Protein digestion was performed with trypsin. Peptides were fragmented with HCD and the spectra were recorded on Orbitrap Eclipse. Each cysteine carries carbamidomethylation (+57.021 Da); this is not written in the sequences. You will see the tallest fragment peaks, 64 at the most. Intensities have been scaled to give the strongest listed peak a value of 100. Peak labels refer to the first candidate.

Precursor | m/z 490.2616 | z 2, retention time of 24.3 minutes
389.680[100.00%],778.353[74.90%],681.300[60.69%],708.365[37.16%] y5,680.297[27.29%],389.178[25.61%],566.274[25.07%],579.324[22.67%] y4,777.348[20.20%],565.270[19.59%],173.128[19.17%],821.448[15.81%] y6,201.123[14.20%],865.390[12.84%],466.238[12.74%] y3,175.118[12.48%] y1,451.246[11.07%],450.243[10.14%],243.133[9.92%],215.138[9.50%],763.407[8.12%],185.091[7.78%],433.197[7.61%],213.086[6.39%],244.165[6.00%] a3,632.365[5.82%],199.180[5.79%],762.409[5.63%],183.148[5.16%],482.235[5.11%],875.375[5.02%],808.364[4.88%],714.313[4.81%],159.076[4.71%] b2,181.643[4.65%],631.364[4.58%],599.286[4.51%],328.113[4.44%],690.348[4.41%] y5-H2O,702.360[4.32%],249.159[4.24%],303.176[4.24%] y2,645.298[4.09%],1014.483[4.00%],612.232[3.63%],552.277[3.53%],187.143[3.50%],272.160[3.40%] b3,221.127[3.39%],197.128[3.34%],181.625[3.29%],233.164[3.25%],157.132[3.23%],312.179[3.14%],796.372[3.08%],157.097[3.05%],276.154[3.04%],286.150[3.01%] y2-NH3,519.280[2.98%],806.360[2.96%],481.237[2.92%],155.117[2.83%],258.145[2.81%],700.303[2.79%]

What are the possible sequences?
SAIELYQR [0.99]

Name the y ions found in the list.
y1, y2, y3, y4, y5 and y6.